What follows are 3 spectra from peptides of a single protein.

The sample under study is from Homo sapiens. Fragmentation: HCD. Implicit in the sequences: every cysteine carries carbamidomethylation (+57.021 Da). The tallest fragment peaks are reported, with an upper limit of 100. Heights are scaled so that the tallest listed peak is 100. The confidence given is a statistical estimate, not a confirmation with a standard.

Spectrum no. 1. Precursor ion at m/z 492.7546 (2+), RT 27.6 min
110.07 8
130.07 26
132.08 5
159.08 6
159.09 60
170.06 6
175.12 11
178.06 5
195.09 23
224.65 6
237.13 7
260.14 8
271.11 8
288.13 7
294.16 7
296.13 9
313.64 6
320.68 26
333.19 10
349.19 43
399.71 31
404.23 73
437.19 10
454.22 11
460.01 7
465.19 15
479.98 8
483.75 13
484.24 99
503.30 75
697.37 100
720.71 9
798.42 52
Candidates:
#1 WTGHVAGTR: 99%
Ions assigned: {"y(1)+": 175.12, "y(3)+": 333.19, "y(4)+": 404.23, "y(5)+": 503.30, "y(6)++": 320.68, "y(7)+": 697.37, "y(7)++": 349.19, "y(8)+": 798.42, "y(8)++": 399.71, "b(2)+": 288.13, "a(2)+": 260.14, "precursor-H2O++": 483.75, "precursor-NH3++": 484.24, "int. GH": 195.09, "int. HV": 237.13, "int. GHV": 294.16, "int. TGH": 296.13, "imm(H)": 110.07, "imm(W)": 159.09}

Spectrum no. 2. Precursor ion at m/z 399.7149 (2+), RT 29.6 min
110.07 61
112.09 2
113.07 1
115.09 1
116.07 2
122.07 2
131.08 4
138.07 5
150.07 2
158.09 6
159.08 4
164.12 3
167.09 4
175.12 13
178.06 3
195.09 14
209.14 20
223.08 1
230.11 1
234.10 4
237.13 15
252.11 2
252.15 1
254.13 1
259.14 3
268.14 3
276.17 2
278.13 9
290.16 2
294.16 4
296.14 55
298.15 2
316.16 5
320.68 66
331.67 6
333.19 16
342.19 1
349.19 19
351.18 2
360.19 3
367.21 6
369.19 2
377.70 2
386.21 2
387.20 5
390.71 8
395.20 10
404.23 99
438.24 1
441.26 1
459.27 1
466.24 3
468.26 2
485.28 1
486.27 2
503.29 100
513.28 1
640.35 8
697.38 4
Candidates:
#1 TGHVAGTR: 99%
Ions assigned: {"y(1)+": 175.12, "y(2)+": 276.17, "y(3)+": 333.19, "y(4)+": 404.23, "y(5)+": 503.29, "y(6)+": 640.35, "y(6)++": 320.68, "y(7)+": 697.38, "y(7)++": 349.19, "b(2)+": 159.08, "b(3)+": 296.14, "b(4)+": 395.20, "b(5)+": 466.24, "y(1)-NH3+": 158.09, "y(2)-NH3+": 259.14, "y(3)-NH3+": 316.16, "y(4)-H2O+": 386.21, "y(4)-NH3+": 387.20, "y(5)-H2O+": 485.28, "y(5)-NH3+": 486.27, "b(3)-H2O+": 278.13, "a(2)+": 131.08, "a(3)+": 268.14, "a(4)+": 367.21, "a(5)+": 438.24, "precursor-H2O++": 390.71, "int. GH-CO": 167.09, "int. GH": 195.09, "int. HV-CO": 209.14, "int. AGT": 230.11, "int. HV": 237.13, "int. GHV": 294.16, "imm(H)": 110.07, "imm(R-NH3)": 112.09}

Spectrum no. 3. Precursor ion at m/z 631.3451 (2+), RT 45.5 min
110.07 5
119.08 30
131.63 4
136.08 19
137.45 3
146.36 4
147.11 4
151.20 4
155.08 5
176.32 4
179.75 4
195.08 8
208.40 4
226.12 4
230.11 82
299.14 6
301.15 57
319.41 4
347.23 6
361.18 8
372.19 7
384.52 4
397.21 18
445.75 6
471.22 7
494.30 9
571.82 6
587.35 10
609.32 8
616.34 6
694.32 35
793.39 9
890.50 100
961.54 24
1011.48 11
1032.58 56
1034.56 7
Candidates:
#1 TQAAPALDFSLK: 99%
Ions assigned: {"y(1)+": 147.11, "y(3)+": 347.23, "y(4)+": 494.30, "y(5)+": 609.32, "y(8)+": 890.50, "y(8)++": 445.75, "y(9)+": 961.54, "y(10)+": 1032.58, "b(2)+": 230.11, "b(3)+": 301.15, "b(4)+": 372.19, "y(11)-H2O++": 571.82, "int. PALD": 397.21}

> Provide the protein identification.
Nicotinate-nucleotide pyrophosphorylase [carboxylating] (QPRT, Q15274).

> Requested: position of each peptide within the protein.
WTGHVAGTR (130-138), TGHVAGTR (131-138), TQAAPALDFSLK (273-284).

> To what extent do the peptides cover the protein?
21 of its 297 residues (7%).